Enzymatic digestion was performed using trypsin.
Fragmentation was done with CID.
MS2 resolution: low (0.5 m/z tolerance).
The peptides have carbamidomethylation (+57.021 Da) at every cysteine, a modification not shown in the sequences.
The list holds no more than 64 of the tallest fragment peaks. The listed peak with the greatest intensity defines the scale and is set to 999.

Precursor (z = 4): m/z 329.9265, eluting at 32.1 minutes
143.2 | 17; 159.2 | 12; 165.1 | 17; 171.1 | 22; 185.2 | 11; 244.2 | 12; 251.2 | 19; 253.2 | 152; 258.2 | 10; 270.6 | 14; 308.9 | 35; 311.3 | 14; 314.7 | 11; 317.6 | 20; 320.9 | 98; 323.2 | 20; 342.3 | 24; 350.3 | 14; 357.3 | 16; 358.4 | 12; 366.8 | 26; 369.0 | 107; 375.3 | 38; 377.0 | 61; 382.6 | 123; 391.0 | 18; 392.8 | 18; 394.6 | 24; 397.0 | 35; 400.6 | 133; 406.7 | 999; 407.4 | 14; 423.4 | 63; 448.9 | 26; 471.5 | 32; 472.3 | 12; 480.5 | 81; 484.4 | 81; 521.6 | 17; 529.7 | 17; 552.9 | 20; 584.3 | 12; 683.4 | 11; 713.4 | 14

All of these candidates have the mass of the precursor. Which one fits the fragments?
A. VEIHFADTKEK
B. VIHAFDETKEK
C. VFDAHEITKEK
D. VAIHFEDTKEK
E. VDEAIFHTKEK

Answer: B
Series b and y, matched ions: 5 for A, 14 for B, 6 for C, 8 for D and 4 for E.

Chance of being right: 99%
Peak labels:
m/z 253.2: y4^2+
m/z 308.9: y5-H2O^2+
m/z 342.3: b6^2+
m/z 369.0: y9^3+
m/z 375.3: y6^2+
m/z 400.6: y10-H2O^3+
m/z 406.7: b7^2+ or y10^3+
m/z 484.4: y8^2+